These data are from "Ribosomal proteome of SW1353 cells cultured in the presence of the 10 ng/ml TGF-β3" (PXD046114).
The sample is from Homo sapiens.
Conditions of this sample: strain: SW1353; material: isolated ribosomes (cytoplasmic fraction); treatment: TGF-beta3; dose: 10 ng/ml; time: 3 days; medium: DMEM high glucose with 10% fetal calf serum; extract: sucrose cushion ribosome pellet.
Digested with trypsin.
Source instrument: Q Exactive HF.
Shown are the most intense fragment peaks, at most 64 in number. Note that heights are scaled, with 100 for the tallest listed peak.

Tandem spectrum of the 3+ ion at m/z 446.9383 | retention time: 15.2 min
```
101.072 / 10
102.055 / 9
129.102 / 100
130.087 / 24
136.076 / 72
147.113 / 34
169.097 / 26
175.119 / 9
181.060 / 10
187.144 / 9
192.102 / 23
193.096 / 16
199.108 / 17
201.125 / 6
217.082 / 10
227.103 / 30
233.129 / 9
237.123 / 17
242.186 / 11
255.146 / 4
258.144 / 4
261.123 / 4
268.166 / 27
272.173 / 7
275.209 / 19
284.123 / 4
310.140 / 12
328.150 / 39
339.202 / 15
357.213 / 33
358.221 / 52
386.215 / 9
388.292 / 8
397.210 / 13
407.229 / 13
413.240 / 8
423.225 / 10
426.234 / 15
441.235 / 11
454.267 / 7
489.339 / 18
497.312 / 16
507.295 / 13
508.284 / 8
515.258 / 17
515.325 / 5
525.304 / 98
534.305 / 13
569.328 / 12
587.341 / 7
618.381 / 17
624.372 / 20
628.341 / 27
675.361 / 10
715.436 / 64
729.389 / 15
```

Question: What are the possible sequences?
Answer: KEVPAVPETLKK [0.99]

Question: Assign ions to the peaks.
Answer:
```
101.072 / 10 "unknown"
102.055 / 9 "immonium E"
129.102 / 100 "y1-H2O"
130.087 / 24 "y1-NH3"
136.076 / 72 "unknown"
147.113 / 34 "y1"
169.097 / 26 "unknown"
175.119 / 9 "unknown"
181.060 / 10 "unknown"
187.144 / 9 "unknown"
192.102 / 23 "unknown"
193.096 / 16 "unknown"
199.108 / 17 "unknown"
201.125 / 6 "unknown"
217.082 / 10 "unknown"
227.103 / 30 "unknown"
233.129 / 9 "unknown"
237.123 / 17 "unknown"
242.186 / 11 "unknown"
255.146 / 4 "unknown"
258.144 / 4 "b2"
261.123 / 4 "unknown"
268.166 / 27 "internal-VPA"
272.173 / 7 "unknown"
275.209 / 19 "y2"
284.123 / 4 "unknown"
310.140 / 12 "internal-PET-H2O"
328.150 / 39 "internal-PET"
339.202 / 15 "b3-H2O"
357.213 / 33 "b3"
358.221 / 52 "y6^2"
386.215 / 9 "unknown"
388.292 / 8 "y3"
397.210 / 13 "internal-EVPA"
407.229 / 13 "unknown"
413.240 / 8 "unknown"
423.225 / 10 "unknown"
426.234 / 15 "unknown"
441.235 / 11 "internal-PETL"
454.267 / 7 "b4"
489.339 / 18 "y4"
497.312 / 16 "a5"
507.295 / 13 "b5-H2O"
508.284 / 8 "unknown"
515.258 / 17 "unknown"
515.325 / 5 "unknown"
525.304 / 98 "b5"
534.305 / 13 "unknown"
569.328 / 12 "internal-PETLK"
587.341 / 7 "unknown"
618.381 / 17 "y5"
624.372 / 20 "b6"
628.341 / 27 "unknown"
675.361 / 10 "unknown"
715.436 / 64 "y6"
729.389 / 15 "unknown"
```
Likely co-fragmented peptide: YTIENPR, 2+, precursor 446.73. Ions: 175.119 y1, 272.173 y2, 386.215 y3, 515.258 y4, 628.341 y5, 729.389 y6